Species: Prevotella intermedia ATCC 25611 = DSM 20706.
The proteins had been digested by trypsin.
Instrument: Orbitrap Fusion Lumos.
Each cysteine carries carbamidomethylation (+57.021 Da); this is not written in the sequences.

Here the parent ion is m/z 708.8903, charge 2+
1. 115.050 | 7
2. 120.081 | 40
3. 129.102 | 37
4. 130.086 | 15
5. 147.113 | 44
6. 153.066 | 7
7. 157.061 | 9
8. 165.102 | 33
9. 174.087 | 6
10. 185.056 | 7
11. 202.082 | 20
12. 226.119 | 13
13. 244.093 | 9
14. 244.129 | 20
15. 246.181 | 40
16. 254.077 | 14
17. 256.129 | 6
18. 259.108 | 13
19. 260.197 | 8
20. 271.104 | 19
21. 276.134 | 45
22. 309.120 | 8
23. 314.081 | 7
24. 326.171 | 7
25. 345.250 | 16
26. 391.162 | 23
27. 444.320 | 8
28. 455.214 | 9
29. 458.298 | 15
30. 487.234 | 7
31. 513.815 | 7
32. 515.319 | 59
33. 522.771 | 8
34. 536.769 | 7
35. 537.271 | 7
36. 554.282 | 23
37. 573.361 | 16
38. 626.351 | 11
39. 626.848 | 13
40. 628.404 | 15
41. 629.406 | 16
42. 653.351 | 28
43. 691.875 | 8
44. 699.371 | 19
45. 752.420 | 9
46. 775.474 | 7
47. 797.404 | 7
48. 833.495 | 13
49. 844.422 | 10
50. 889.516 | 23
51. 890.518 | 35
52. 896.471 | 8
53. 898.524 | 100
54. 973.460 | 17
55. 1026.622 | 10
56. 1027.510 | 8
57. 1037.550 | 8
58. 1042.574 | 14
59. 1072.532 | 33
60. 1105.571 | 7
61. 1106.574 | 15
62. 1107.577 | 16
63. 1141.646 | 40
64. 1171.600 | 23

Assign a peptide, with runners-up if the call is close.
FQDKPLDEVVVK
Reliability: firm

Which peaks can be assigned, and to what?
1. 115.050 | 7 n/a
2. 120.081 | 40 imm(F)
3. 129.102 | 37 y1-H2O
4. 130.086 | 15 y1-NH3
5. 147.113 | 44 y1
6. 153.066 | 7 n/a
7. 157.061 | 9 n/a
8. 165.102 | 33 n/a
9. 174.087 | 6 n/a
10. 185.056 | 7 n/a
11. 202.082 | 20 n/a
12. 226.119 | 13 n/a
13. 244.093 | 9 int. QD
14. 244.129 | 20 int. DK
15. 246.181 | 40 y2
16. 254.077 | 14 n/a
17. 256.129 | 6 n/a
18. 259.108 | 13 b2-NH3
19. 260.197 | 8 n/a
20. 271.104 | 19 n/a
21. 276.134 | 45 b2
22. 309.120 | 8 n/a
23. 314.081 | 7 n/a
24. 326.171 | 7 int. PLD
25. 345.250 | 16 y3
26. 391.162 | 23 b3
27. 444.320 | 8 y4
28. 455.214 | 9 int. PLDE
29. 458.298 | 15 n/a
30. 487.234 | 7 b8++
31. 513.815 | 7 y9++
32. 515.319 | 59 n/a
33. 522.771 | 8 n/a
34. 536.769 | 7 b9++
35. 537.271 | 7 b9++ iso1
36. 554.282 | 23 int. PLDEV
37. 573.361 | 16 y5
38. 626.351 | 11 y11-H2O++
39. 626.848 | 13 y11-NH3++
40. 628.404 | 15 n/a
41. 629.406 | 16 n/a
42. 653.351 | 28 int. PLDEVV
43. 691.875 | 8 n/a
44. 699.371 | 19 n/a
45. 752.420 | 9 n/a
46. 775.474 | 7 n/a
47. 797.404 | 7 n/a
48. 833.495 | 13 n/a
49. 844.422 | 10 b7
50. 889.516 | 23 n/a
51. 890.518 | 35 n/a
52. 896.471 | 8 n/a
53. 898.524 | 100 y8
54. 973.460 | 17 b8
55. 1026.622 | 10 y9
56. 1027.510 | 8 n/a
57. 1037.550 | 8 n/a
58. 1042.574 | 14 n/a
59. 1072.532 | 33 b9
60. 1105.571 | 7 n/a
61. 1106.574 | 15 n/a
62. 1107.577 | 16 n/a
63. 1141.646 | 40 y10
64. 1171.600 | 23 b10

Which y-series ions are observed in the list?
y1, y2, y3, y4, y5, y8, y9 and y10.

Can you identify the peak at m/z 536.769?
m/z: 536.769 | Ion: b9++ | Description: the first 9 residues (FQDKPLDEV), charge 2+

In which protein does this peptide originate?
Nitroreductase (CUC04_02240, A0A2G9IF04), residues 16 to 27 (other genes whose proteins hold it: 4).

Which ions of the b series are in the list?
b2, b3, b7, b8, b9 and b10.